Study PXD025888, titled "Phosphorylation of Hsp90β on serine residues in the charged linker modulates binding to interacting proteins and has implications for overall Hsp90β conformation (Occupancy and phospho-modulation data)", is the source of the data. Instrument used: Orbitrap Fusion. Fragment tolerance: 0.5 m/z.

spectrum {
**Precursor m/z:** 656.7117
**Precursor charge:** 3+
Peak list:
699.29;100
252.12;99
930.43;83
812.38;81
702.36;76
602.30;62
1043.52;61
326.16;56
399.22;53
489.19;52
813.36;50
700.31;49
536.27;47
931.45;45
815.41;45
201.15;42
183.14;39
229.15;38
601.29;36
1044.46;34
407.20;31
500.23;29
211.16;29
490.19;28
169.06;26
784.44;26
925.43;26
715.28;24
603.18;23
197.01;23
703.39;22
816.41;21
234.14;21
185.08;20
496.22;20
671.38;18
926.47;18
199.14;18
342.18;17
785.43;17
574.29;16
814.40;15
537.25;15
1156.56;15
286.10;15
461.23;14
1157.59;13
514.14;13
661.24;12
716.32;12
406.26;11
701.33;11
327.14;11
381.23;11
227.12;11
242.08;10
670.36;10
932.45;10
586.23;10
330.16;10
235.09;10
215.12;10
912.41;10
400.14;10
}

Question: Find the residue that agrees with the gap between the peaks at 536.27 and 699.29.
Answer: The gap amounts to 163.02; the matching residue is tyrosine (Y) at residue mass 163.06.

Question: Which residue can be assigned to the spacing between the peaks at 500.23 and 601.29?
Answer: gap=101.06; residue=threonine (T); residue mass=101.05

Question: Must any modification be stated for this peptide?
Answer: Yes; a heavy SILAC label on K17.

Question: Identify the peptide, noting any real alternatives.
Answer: {"PLPVEYLIIDITTTFPK(+8)": "almost certain, 99%"}

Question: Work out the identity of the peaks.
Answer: a2 = 183.14, b2 = 211.16, y2-H2O = 234.14, y2 = 252.12, y3-H2O = 381.23, y3 = 399.22, y3 isotope = 400.14, b4 = 407.20, y4 = 500.23, b5 = 536.27, b5 isotope = 537.25, y5 = 601.29, b6 = 699.29, b6 isotope = 700.31, y6 = 702.36, y6 isotope = 703.39, a7 = 784.44, b7 = 812.38, b7 isotope = 813.36, y7 = 815.41, y7 isotope = 816.41, y8-H2O = 912.41, b8 = 925.43, b8 isotope = 926.47, y8 = 930.43, y8 isotope = 931.45, y9 = 1043.52, y9 isotope = 1044.46, y10 = 1156.56, y10 isotope = 1157.59

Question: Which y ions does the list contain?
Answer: y2, y3, y4, y5, y6, y7, y8, y9 and y10.